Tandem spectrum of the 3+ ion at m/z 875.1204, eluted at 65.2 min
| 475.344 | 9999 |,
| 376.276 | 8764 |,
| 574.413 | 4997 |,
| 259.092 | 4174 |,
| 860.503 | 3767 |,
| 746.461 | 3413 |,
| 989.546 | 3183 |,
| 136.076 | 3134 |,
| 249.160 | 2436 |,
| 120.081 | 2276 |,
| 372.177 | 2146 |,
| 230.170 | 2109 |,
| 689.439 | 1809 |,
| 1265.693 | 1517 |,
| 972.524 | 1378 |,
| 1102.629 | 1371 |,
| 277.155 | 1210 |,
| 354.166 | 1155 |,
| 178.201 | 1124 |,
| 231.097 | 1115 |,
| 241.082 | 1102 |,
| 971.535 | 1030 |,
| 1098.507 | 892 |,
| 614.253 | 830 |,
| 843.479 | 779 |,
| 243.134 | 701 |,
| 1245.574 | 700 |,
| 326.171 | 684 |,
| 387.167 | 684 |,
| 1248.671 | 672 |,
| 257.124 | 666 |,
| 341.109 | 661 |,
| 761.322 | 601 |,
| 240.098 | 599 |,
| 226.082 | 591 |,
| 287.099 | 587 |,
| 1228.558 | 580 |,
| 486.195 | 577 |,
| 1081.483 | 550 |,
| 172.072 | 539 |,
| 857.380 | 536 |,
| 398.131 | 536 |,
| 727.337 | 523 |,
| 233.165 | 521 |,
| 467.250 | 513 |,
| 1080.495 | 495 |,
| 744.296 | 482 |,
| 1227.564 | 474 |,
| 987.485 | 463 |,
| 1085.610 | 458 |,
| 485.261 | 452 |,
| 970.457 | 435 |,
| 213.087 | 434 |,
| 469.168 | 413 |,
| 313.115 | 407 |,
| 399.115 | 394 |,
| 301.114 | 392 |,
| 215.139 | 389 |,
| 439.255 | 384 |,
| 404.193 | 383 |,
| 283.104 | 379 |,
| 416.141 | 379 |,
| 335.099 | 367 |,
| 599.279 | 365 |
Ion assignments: immonium F 120.081; immonium Y 136.076; internal GN 172.072; internal EI-CO 215.139; whole tag 230.170; a2 231.097; b2-H2O 241.082; internal EI 243.134; internal IY-CO 249.160; internal QQ 257.124; b2 259.092; internal IY 277.155; internal NGE-H2O 283.104; internal NGD 287.099; internal NGE 301.114; b3-H2O 354.166; b3 372.177; y1 376.276; internal QQF 404.193; internal ENGD 416.141; b4-H2O 467.250; y2 475.344; b4 485.261; y3 574.413; y4 689.439; y5 746.461; y6-NH3 843.479; y6 860.503; b9 970.457; y7-H2O 971.535; y7-NH3 972.524; y7 989.546; b10-H2O 1080.495; b10-NH3 1081.483; y8-NH3 1085.610; b10 1098.507; y8 1102.629; b11-H2O 1227.564; b11-NH3 1228.558; b11 1245.574; y9-NH3 1248.671; y9 1265.693
Sequence: EEIIGNGEQQFIYIENGDVVK[TMT6plex]
Assignment confidence: 99%
PTMs: a TMT 6/10/11-plex tag on K21; Formula: C114[13C]4H184N27[15N]O39; Calculated monoisotopic mass: 2622.3380 Da; Precursor mass error: +0.5 ppm; Explained intensity: 86%; Cleavages seen: 15 of 20; Source protein: Endoribonuclease LACTB2 (Lactb2, Q99KR3); Position in protein: 111-131; Taxon: Mus musculus; Stretches of unproven order: G5-Q9

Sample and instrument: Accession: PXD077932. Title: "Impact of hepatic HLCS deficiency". The biological material was derived from Mus musculus. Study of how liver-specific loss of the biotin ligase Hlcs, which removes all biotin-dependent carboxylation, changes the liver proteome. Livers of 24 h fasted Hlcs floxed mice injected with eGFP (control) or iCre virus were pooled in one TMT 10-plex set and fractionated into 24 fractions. Sample details: run type: fraction series; material: liver; genotype: Hlcs floxed; time: 24 h fasted; tmt mix: eGFP-injected control and iCre-injected Hlcs liver knockout; fraction: 23. Cleaved with trypsin. Mass spectrometer: Orbitrap Fusion Lumos. Fragmentation method: HCD.